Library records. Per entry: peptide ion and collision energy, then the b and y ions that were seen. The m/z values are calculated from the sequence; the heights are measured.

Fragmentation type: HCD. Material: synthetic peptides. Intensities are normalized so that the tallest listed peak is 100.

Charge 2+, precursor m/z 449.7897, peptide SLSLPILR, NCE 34
mz[498.340] = 100 = y4
mz[698.456] = 56 = y6
mz[175.119] = 16 = y1
mz[349.732] = 8 = y6++
mz[201.123] = 6 = b2
mz[401.239] = 5 = b4
mz[401.287] = 5 = y3
mz[288.203] = 4 = y2
mz[249.674] = 3 = y4++
mz[811.540] = 1 = y7

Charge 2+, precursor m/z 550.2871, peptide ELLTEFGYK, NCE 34
mz[744.356] = 100 = y6
mz[514.266] = 61 = y4
mz[857.440] = 54 = y7
mz[643.309] = 38 = y5
mz[367.198] = 37 = y3
mz[243.134] = 26 = b2
mz[147.113] = 19 = y1
mz[310.176] = 18 = y2
mz[970.524] = 2 = y8
mz[429.224] = 1 = y7++
mz[356.218] = 1 = b3
mz[372.682] = 1 = y6++
mz[457.266] = 1 = b4

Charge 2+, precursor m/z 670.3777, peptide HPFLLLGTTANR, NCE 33
mz[235.119] = 100 = b2
mz[1105.636] = 88 = y10
mz[958.568] = 81 = y9
mz[1202.689] = 62 = y11
mz[732.400] = 50 = y7
mz[619.316] = 50 = y6
mz[845.484] = 46 = y8
mz[175.119] = 15 = y1
mz[562.294] = 8 = y5
mz[601.848] = 7 = y11++
mz[495.271] = 4 = b4
mz[382.187] = 4 = b3
mz[608.355] = 4 = b5
mz[461.247] = 3 = y4
mz[360.199] = 3 = y3
mz[289.162] = 2 = y2
mz[1165.636] = 2 = b11
mz[721.440] = 2 = b6

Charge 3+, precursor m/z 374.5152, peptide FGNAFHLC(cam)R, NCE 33
mz[585.293] = 100 = y4
mz[448.234] = 88 = y3
mz[293.150] = 75 = y4++
mz[175.119] = 50 = y1
mz[732.361] = 44 = y5
mz[335.150] = 37 = y2
mz[803.398] = 20 = y6
mz[366.684] = 18 = y5++
mz[205.097] = 5 = b2
mz[402.203] = 5 = y6++
mz[319.140] = 4 = b3
mz[390.177] = 3 = b4
mz[487.735] = 3 = y8++
mz[459.224] = 2 = y7++